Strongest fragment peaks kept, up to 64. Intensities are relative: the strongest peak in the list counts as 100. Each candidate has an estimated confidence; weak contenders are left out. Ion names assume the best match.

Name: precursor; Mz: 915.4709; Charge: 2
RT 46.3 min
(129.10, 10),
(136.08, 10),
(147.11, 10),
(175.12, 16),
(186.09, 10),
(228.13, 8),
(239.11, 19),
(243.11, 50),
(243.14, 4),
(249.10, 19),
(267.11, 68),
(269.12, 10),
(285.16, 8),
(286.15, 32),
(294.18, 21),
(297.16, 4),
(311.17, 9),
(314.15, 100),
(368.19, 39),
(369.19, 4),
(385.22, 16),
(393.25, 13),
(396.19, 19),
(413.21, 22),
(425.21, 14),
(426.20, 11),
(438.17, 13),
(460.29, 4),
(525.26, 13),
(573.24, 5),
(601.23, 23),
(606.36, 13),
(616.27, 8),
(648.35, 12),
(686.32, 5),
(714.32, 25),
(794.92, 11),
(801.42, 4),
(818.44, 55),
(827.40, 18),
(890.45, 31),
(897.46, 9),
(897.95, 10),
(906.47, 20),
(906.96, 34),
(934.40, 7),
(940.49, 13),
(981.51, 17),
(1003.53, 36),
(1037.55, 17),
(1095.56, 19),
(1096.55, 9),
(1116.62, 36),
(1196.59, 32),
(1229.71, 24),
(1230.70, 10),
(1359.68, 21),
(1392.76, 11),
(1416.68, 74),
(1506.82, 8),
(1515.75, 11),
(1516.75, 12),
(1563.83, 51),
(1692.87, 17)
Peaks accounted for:
- 175.12: y1
- 460.29: y4
- 648.35: y6
- 890.45: y8
- 1003.53: y9
- 1116.62: y10
- 1229.71: y11
- 1392.76: y12
- 1506.82: y13
- 1563.83: y14
- 1692.87: y15
- 267.11: b2
- 438.17: b4
- 601.23: b5
- 714.32: b6
- 827.40: b7
- 940.49: b8
- 249.10: b2-H2O
- 239.11: a2
- 573.24: a5
- 686.32: a6
- 906.47: p-H2O++
- 906.96: p-NH3++
- 413.21: int. LNQG
- 136.08: Y immonium
Top hit: HEGNYLLLNQGMATLR (confidence 0.99)
Chemical formula: C79H128N24O24S
Protein's organism: Psylliodes chrysocephalus
Observed mass: 1828.927 Da

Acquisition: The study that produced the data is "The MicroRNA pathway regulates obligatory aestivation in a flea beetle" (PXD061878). Derived from Psylliodes chrysocephalus. Recorded for this sample: material: whole body, adult females (pool of 4). Cleaved with trypsin. How were the spectra acquired? On Q Exactive, using HCD.